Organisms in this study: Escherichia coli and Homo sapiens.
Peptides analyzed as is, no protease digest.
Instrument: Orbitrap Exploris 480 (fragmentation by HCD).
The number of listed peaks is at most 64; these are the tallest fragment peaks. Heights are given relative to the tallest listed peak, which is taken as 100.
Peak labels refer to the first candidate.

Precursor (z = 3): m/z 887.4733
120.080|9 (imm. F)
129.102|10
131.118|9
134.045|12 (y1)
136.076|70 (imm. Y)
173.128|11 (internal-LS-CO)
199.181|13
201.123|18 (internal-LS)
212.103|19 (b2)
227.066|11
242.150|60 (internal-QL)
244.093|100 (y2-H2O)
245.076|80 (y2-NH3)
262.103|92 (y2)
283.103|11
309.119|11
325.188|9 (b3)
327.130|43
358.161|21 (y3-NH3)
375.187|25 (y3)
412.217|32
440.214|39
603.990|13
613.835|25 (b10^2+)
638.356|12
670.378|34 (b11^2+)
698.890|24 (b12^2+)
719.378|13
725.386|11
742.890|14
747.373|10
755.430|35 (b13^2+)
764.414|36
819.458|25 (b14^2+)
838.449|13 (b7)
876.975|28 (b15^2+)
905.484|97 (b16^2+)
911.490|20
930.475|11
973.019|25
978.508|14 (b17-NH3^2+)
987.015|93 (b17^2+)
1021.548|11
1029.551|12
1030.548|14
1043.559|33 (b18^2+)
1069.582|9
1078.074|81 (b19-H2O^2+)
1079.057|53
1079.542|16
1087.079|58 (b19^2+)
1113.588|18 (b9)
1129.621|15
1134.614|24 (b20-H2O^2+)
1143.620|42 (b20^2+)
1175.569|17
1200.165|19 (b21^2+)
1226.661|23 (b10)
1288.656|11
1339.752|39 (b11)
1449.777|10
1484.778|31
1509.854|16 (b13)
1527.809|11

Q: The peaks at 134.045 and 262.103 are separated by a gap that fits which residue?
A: The residue matching the gap of 128.058 is glutamine (Q), residue mass 128.059.

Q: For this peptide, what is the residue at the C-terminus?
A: D, that is, aspartate.

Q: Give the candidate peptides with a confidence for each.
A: PNIKRNDFQLIGIQDGYLSLLQD 98%

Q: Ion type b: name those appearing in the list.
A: b2, b3, b7, b9, b10, b11, b12, b13, b14, b15, b16, b17, b18, b19, b20 and b21.

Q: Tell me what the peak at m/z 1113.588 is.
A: The ion observed at m/z 1113.588 is b9. It represents the first 9 residues (PNIKRNDFQ), charge 1+.